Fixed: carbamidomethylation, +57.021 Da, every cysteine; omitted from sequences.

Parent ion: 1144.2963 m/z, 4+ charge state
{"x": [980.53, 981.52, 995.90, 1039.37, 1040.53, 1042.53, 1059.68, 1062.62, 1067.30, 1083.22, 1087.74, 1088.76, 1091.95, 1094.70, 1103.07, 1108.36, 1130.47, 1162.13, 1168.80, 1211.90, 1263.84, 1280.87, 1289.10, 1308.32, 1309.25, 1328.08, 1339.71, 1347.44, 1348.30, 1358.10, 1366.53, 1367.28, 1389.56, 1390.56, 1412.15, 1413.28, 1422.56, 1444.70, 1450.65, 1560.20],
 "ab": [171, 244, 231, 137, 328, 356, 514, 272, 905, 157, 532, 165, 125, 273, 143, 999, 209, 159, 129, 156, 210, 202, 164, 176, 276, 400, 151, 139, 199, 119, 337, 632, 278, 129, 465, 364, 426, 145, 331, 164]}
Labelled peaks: none
Assignment: no confident match

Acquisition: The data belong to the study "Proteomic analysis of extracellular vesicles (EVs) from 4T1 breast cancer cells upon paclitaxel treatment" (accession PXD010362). Sample origin: Mus musculus. Recorded for this sample: strain: 4T1; material: extracellular vesicles; treatment: paclitaxel; time: 72 h; medium: EV-depleted medium with 5% FBS. Instrument: LTQ Orbitrap Elite. Fragment masses are of low resolution, good to about 0.5 m/z.